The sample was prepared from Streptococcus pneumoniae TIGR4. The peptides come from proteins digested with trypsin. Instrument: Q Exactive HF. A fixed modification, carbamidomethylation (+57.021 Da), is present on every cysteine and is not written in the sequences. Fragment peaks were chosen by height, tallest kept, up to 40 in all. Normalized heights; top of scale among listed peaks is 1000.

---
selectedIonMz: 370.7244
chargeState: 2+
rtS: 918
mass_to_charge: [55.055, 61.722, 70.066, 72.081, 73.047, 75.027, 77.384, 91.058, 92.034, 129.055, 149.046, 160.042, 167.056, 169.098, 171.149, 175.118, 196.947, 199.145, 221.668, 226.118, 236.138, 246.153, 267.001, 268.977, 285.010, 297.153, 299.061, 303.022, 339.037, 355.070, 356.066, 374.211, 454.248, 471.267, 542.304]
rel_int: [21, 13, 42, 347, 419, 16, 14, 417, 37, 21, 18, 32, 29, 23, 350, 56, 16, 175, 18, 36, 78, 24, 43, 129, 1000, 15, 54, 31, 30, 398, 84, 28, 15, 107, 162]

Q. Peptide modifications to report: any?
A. No, nothing to report.

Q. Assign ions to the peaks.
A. 175.118 -> y1; 246.153 -> y2; 374.211 -> y3; 471.267 -> y4; 236.138 -> y4^2; 542.304 -> y5; 199.145 -> b2; 454.248 -> y4-NH3; 171.149 -> a2; 297.153 -> int. APQ; 70.066 -> immonium P; 72.081 -> immonium V

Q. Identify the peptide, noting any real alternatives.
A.
  VVAPQAR: very strong, 99%